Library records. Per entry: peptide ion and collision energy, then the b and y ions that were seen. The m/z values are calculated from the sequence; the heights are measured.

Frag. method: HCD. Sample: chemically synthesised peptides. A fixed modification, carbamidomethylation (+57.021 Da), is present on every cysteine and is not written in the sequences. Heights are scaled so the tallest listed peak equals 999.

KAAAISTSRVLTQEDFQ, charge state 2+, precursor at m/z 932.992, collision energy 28
147.076, 300 [y_1]; 200.139, 70 [b_2]; 271.176, 100 [b_3]; 294.145, 230 [y_2]; 342.214, 160 [b_4]; 409.172, 40 [y_3]; 455.298, 300 [b_5]; 538.214, 90 [y_4];
542.330, 60 [b_6]; 600.359, 30 [b_12(2+)]; 643.377, 30 [b_7]; 664.388, 110 [b_13(2+)]; 666.273, 80 [y_5]; 728.910, 250 [b_14(2+)]; 767.321, 130 [y_6]; 786.423, 999 [b_15(2+)];
859.957, 639 [b_16(2+)]; 868.944, 280 [y_16(2+)]; 880.405, 40 [y_7]; 886.510, 80 [b_9]; 985.579, 100 [b_10]; 1098.663, 320 [b_11]; 1135.574, 50 [y_9]; 1199.711, 110 [b_12];
1222.606, 60 [y_10]; 1323.654, 70 [y_11]; 1327.769, 100 [b_13]; 1410.686, 210 [y_12]; 1456.812, 30 [b_14]; 1523.770, 40 [y_13]; 1571.839, 30 [b_15]

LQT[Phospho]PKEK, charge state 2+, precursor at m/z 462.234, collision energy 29
147.113, 360 [y_1]; 242.150, 649 [b_2]; 276.155, 200 [y_2]; 404.250, 210 [y_3]; 405.691, 140 [y_6(2+)]; 423.164, 180 [b_3]; 501.303, 999 [y_4]; 682.317, 340 [y_5];
777.354, 70 [b_6]; 810.376, 220 [y_6]

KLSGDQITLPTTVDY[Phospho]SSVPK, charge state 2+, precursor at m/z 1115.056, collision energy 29
147.113, 50 [y_1]; 242.186, 20 [b_2]; 244.166, 999 [y_2]; 343.234, 60 [y_3]; 430.266, 50 [y_4]; 501.267, 160 [b_5]; 517.298, 30 [y_5]; 629.325, 90 [b_6];
742.409, 300 [b_7]; 760.328, 120 [y_6]; 843.457, 180 [b_8]; 856.911, 20 [b_15(2+)]; 875.355, 80 [y_7]; 956.541, 929 [b_9]; 974.423, 40 [y_8]; 1154.642, 50 [b_11];
1273.571, 829 [y_11]; 1354.758, 80 [b_13]; 1386.655, 110 [y_12]; 1469.785, 50 [b_14]; 1487.703, 230 [y_13]; 1600.787, 20 [y_14]; 1985.947, 130 [b_18]

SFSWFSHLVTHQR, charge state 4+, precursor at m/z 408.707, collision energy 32
175.119, 170 [y_1]; 220.622, 90 [y_3(2+)]; 235.108, 220 [b_2]; 271.146, 60 [y_4(2+)]; 297.503, 40 [y_7(3+)]; 303.178, 230 [y_2]; 320.680, 30 [y_5(2+)]; 322.140, 20 [b_3];
326.514, 20 [y_8(3+)]; 375.537, 50 [y_9(3+)]; 377.222, 60 [y_6(2+)]; 440.236, 280 [y_3]; 445.751, 649 [y_7(2+)]; 489.267, 420 [y_8(2+)]; 541.284, 709 [y_4]; 562.802, 679 [y_9(2+)];
640.353, 999 [y_5]; 655.287, 20 [b_5]; 655.841, 70 [y_10(2+)]; 699.357, 50 [y_11(2+)]; 753.437, 739 [y_6]; 890.495, 100 [y_7]; 977.528, 80 [y_8]; 1124.596, 20 [y_9]

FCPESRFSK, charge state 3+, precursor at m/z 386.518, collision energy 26
147.113, 40 [y_1]; 234.145, 20 [y_2]; 308.106, 100 [b_2]; 312.677, 20 [y_5(2+)]; 377.198, 20 [y_6(2+)]; 381.213, 10 [y_3]; 425.725, 999 [y_7(2+)]; 505.740, 170 [y_8(2+)];
624.346, 160 [y_5]; 753.389, 200 [y_6]; 850.442, 20 [y_7]

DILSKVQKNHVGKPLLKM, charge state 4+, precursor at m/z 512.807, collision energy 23
150.058, 30 [y_1]; 229.118, 150 [b_2]; 301.191, 30 [y_5(2+)]; 342.202, 10 [b_3]; 483.284, 40 [b_13(3+)]; 497.966, 10 [y_13(3+)]; 540.664, 20 [y_14(3+)]; 569.675, 160 [y_15(3+)];
601.374, 40 [y_5]; 607.369, 999 [y_16(3+)]; 633.723, 40 [b_17(3+)]; 724.423, 20 [b_13(2+)]